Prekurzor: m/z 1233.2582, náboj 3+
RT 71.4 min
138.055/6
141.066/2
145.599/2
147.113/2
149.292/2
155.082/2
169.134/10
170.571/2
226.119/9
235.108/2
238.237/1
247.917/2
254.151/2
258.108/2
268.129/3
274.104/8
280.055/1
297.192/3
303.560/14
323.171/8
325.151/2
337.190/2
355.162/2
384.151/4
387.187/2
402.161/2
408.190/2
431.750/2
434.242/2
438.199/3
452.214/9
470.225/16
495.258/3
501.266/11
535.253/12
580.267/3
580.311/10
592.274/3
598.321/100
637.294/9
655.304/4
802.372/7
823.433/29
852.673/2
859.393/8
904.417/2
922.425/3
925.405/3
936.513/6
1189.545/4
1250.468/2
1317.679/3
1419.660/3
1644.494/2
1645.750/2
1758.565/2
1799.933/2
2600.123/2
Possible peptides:
1. TGDAGPVGPP[Oxidation]GP[Oxidation]PGP[Oxidation]P[Oxidation]GPPGPPSGGFDFSFLPQPPQEK	less likely, 10%
2. TGDAGPVGP[Oxidation]PGPP[Oxidation]GP[Oxidation]P[Oxidation]GPPGPPSGGFDFSFLPQPPQEK	less likely, 10%
3. TGDAGPVGP[Oxidation]PGP[Oxidation]PGPP[Oxidation]GPP[Oxidation]GPPSGGFDFSFLPQPPQEK	less likely, 10%
The doubt is over which residue is modified.
Fragment matches, taking the likeliest candidate:
138.055/6 "none"
141.066/2 "b(2)-H2O"
145.599/2 "none"
147.113/2 "y(1)"
149.292/2 "none"
155.082/2 "GP internal"
169.134/10 "none"
170.571/2 "none"
226.119/9 "PQ internal"
235.108/2 "FS internal"
238.237/1 "none"
247.917/2 "none"
254.151/2 "GPV internal"
258.108/2 "QE internal"
268.129/3 "GPP[Oxidation] internal"
274.104/8 "b(3)"
280.055/1 "none"
297.192/3 "none"
303.560/14 "none"
323.171/8 "PQP internal"
325.151/2 "GPP[Oxidation]G internal"
337.190/2 "none"
355.162/2 "PQE internal"
384.151/4 "b(5)-H2O"
387.187/2 "y(3)-NH3"
402.161/2 "b(5)"
408.190/2 "none"
431.750/2 "none"
434.242/2 "none"
438.199/3 "P[Oxidation]GP[Oxidation]PG internal"
452.214/9 "PPQE internal"
470.225/16 "none"
495.258/3 "FSFL internal"
501.266/11 "y(4)"
535.253/12 "PP[Oxidation]GP[Oxidation]PG internal"
580.267/3 "b(7)-H2O"
580.311/10 "y(5)-H2O"
592.274/3 "none"
598.321/100 "y(5)"
637.294/9 "b(8)-H2O"
655.304/4 "b(8)"
802.372/7 "none"
823.433/29 "y(7)"
852.673/2 "none"
859.393/8 "none"
904.417/2 "b(11)-H2O"
922.425/3 "b(11)"
925.405/3 "none"
936.513/6 "y(8)"
1189.545/4 "b(14)"
1250.468/2 "none"
1317.679/3 "y(11)"
1419.660/3 "none"
1644.494/2 "none"
1645.750/2 "none"
1758.565/2 "none"
1799.933/2 "none"
2600.123/2 "none"

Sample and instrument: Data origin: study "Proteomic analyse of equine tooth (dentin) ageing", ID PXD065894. The specimen is from Equus caballus. Label-free proteomics of equine cheek tooth dentin to find protein changes with ageing and with dental disease (apical infection). Teeth came from three groups of five horses: mature adult, old (healthy, age-matched control for disease) and diseased; this dataset is the dentin part of a four-tissue study. Protease used: trypsin. Tandem mass spectra were obtained on Q Exactive HF.